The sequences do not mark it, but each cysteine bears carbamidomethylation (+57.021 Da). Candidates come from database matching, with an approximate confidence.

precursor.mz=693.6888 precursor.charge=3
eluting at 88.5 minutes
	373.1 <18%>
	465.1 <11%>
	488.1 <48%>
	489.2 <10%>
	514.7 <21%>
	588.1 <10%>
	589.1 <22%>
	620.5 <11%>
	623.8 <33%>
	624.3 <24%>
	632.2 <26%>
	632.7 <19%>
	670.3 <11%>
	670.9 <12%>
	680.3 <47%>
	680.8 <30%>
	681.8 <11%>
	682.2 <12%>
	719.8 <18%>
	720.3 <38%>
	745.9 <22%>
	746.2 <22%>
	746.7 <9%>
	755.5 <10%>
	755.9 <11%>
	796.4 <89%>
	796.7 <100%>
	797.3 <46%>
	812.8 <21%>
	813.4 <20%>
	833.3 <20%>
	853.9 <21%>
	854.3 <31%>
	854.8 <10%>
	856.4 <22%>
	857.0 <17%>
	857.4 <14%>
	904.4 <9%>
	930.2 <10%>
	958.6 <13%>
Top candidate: EAHIAAPPAAVFALMTDPEK
Confidence: fairly confident, 90%
Competing matches: nothing close
Mods: none; Formula: C94H147N23O28S; Monoisotopic mass: 2078.0507 Da; Mass error: -2.9 ppm; Bond coverage: 8 of 19; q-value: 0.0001; Residues whose order the peaks leave open: E1-A10, P18-K20
Peak identities:
- b16 2+, 796.7
- y4, 488.1
- b14 2+, 680.3
- y6, 720.3
- b13 2+, 623.8
- b17 2+, 854.3
- b15 2+, 746.2
- y5, 589.1
- b11 2+, 514.7
- y7, 833.3
- y3, 373.1
- b10 2+, 465.1
- y4 M+1, 489.2
- b12 2+, 588.1
- y8, 904.4

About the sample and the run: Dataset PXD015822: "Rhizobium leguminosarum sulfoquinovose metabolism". The sample originates from Rhizobium cf. leguminosarum. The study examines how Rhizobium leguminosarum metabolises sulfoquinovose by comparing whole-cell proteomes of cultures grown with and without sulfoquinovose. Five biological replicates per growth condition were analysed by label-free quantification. The proteins were cleaved with trypsin. How were the spectra acquired? On LTQ Orbitrap Elite, using CID. Fragment m/z values are accurate only to about 0.5.